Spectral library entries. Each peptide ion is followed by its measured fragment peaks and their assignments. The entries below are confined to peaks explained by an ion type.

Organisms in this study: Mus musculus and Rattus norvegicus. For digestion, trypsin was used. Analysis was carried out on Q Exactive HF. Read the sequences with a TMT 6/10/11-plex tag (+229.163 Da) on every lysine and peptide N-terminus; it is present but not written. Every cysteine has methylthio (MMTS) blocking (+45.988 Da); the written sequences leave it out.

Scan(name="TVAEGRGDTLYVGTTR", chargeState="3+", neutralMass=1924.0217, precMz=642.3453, mz=[230.1687,136.0750,648.8364,175.1179,630.3624,508.2697,648.3341,331.2157,158.0914,501.3212,430.2839,910.4908,636.3406,434.2350,696.3619,422.2443,533.3003,112.0862,615.3325,602.3701,303.2206,1082.5359,259.1380,473.3259,774.9077,402.2878,809.4476,274.1019], intensity=[1000,728,605,576,446,446,446,444,339,297,294,261,236,231,227,214,183,176,150,110,73,72,72,64,63,62,60,58], label=["intact tag","imm. Y","y12^2 isotope","y1","b4","b8^2","y12^2","b1","y1-NH3","b3","b2","y8","p-H2O^3","y4","y6","b6^2","y5","imm. R-NH3","b10^2","a4","a1","y10","y2-NH3","a3","b13^2","a2","y7","int. GDT"])
Certainty: very strong